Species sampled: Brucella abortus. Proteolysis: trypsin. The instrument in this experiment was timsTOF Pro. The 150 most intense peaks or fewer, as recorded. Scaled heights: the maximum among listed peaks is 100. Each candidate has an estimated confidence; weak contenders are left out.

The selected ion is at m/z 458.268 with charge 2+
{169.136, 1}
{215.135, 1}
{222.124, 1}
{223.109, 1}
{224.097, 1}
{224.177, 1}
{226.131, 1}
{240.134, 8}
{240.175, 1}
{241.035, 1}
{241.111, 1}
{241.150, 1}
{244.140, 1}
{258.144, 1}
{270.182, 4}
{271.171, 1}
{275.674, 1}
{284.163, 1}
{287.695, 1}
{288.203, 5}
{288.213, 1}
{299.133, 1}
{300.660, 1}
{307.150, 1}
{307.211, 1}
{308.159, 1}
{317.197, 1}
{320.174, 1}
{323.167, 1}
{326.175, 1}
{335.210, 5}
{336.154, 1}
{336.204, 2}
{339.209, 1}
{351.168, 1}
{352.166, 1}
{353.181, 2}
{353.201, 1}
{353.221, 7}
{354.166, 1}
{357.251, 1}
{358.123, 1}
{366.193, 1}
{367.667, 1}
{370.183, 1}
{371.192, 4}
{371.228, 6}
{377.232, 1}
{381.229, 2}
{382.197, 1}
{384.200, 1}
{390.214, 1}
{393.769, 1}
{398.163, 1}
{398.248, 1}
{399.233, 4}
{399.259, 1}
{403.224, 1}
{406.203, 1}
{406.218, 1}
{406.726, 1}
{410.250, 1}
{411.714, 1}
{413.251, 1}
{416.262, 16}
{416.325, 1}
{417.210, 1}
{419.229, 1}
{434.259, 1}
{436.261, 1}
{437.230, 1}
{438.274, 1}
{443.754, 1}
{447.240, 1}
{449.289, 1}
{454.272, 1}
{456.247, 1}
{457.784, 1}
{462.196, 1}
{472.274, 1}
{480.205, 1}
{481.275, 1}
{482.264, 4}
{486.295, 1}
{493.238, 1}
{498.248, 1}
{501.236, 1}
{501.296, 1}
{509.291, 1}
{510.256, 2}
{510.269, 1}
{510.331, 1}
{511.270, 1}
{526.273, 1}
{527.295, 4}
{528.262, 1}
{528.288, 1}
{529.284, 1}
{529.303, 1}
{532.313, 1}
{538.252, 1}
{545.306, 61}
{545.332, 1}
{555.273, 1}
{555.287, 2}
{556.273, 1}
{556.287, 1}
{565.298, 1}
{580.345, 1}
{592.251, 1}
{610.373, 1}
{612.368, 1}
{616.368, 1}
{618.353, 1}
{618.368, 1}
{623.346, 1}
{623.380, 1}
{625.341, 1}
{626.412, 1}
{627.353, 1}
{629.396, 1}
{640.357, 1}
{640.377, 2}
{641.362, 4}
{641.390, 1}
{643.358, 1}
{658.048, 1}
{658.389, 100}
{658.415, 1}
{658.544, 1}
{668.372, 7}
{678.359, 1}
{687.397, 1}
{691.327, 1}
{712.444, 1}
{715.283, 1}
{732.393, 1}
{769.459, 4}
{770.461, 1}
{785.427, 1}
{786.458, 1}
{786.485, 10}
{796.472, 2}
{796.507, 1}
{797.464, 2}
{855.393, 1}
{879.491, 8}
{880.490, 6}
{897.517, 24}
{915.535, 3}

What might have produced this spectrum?
- EKLEQLR [99%]

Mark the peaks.
| m/z | ion |
|---|---|
| 288.203 | y2 +LR |
| 416.262 | y3 +Q |
| 545.306 | y4 +E |
| 658.389 | y5 +L |
| 786.485 | y6 +K |
| 258.144 | b2 +EK |
| 371.228 | b3 +L |
| 398.248 | y3-H2O |
| 399.233 | y3-NH3 |
| 527.295 | y4-H2O |
| 640.377 | y5-H2O |
| 641.362 | y5-NH3 |
| 769.459 | y6-NH3 |
| 240.134 | b2-H2O |
| 353.221 | b3-H2O |
| 482.264 | b4-H2O |
| 353.181 | int LEQ-H2O |
| 371.192 | int LEQ |
| 770.461 | y6-NH3 isotope |

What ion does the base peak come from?
m/z 658.389 is assigned as y5, that is, the last 5 residues (LEQLR), charge 1+.

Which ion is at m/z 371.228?
You are looking at b3 at m/z 371.228, which corresponds to the first 3 residues (EKL), charge 1+.

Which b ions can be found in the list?
b2 and b3.